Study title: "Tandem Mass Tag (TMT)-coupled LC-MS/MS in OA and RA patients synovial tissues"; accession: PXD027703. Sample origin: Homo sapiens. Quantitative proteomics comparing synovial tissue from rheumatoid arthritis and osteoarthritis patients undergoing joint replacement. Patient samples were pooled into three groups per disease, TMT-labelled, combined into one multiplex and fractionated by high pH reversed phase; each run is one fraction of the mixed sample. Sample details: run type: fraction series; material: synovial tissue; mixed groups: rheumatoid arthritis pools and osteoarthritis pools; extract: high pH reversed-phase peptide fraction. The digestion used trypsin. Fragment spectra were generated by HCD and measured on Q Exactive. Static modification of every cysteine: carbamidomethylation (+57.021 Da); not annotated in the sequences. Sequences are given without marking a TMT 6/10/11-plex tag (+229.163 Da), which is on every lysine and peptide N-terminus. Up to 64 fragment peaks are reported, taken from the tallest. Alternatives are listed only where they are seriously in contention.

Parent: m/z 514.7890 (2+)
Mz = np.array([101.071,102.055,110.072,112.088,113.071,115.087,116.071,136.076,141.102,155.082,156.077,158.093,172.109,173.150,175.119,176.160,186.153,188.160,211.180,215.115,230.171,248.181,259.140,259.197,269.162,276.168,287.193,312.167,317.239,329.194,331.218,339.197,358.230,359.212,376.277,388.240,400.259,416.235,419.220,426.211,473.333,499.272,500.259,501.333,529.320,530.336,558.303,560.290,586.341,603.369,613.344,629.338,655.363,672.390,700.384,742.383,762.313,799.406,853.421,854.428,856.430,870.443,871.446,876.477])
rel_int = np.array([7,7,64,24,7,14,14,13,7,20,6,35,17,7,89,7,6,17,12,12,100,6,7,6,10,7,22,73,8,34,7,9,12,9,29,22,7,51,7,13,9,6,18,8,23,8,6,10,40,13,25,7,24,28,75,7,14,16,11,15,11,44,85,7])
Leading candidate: GEIGNPGR (secure)
Formula: C40[13C]4H74N13[15N]O14 | Theoretical neutral mass: 1027.5613 Da | Intensity explained: 54% | Bonds covered: 6 of 7 | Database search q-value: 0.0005 | Precursor neutral mass: 1027.563 Da | Residues the ladder does not order: P6-G7
Labelled peaks: 230.17 [intact tag]; 175.12 [y1]; 700.38 [b5]; 312.17 [y3-NH3]; 416.24 [b2]; 586.34 [b4]; 158.09 [y1-NH3]; 329.19 [y3]; 672.39 [a5]; 613.34 [y6]; 112.09 [imm. R-NH3]; 529.32 [b3]; 287.19 [b1]; 388.24 [a2]; 155.08 [internal PG]; 500.26 [y5]; 426.21 [y4-NH3]; 215.12 [y2-NH3]; 742.38 [y7]; 102.06 [imm. E]; 259.20 [a1]